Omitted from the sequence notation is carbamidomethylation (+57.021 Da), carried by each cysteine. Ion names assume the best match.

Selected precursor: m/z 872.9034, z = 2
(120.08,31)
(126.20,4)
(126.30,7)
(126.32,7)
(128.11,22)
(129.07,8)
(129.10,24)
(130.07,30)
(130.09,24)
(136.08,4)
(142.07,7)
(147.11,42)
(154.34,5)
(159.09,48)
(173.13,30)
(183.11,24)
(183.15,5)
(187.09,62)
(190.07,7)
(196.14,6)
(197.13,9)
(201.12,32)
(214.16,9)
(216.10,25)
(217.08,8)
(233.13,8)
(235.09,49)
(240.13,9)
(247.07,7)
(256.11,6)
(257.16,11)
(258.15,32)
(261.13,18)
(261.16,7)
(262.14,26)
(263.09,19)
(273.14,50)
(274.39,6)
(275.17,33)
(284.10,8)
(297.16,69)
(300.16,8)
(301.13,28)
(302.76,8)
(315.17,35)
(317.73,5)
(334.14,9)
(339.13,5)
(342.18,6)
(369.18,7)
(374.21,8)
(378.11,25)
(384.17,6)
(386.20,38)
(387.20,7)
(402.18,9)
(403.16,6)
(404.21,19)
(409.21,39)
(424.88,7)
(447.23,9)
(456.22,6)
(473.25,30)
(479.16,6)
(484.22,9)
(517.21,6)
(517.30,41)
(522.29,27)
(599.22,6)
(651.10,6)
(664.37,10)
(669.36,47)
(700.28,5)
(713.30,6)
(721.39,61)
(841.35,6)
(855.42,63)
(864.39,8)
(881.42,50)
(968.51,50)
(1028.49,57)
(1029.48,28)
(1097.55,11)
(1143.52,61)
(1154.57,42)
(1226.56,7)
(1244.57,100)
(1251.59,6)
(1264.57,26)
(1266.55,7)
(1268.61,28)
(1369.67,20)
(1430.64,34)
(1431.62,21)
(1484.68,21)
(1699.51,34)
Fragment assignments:
147.11  y1 +K
275.17  y2 +Q
404.21  y3 +E
517.30  y4 +L
664.37  y5 +F
721.39  y6 +G
881.42  y7 +C
1028.49  y8 +F
1143.52  y9 +D
1244.57  y10 +T
1430.64  y11 +W
201.12  b2 +VT
315.17  b3 +N
864.39  b7
129.10  y1-H2O
130.09  y1-NH3
257.16  y2-H2O
258.15  y2-NH3
386.20  y3-H2O
1226.56  y10-H2O
183.11  b2-H2O
297.16  b3-H2O
484.22  b4-NH3
173.13  a2
216.10  internal TN
217.08  internal TD
261.16  internal FL
273.14  internal NW-CO
301.13  internal NW
384.17  internal TNW-H2O
402.18  internal TNW
403.16  internal WTD
447.23  internal GFLE
120.08  immonium F
159.09  immonium W
Candidates:
1. VTNWTDFCGFLEQK (0.99)
Modifications: only the fixed ones
Chemical formula: C79H113N19O24S
Monoisotopic mass: 1743.7927 Da
Mass error: -0.2 ppm
Matched intensity: 52%
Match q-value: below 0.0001
Stretches of unproven order: V1-T2
Further peaks fit a co-eluting peptide: MMDTNGELGEFLFDK (2+, m/z 873.89): y2 262.14, b2 263.09, b3 378.11, y3 409.21, b4 479.16, y4 522.29, y5 669.36, y7 855.42, y8 968.51, y9 1097.55, y10 1154.57, y11 1268.61, y13 1484.68

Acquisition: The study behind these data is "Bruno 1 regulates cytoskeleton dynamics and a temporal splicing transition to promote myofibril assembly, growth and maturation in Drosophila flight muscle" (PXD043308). In terms of species, the sample is from Drosophila melanogaster. Conditions of this sample: material: flight muscle. Enzyme: trypsin. For these measurements the instrument was Q Exactive HF and fragmentation was done by HCD.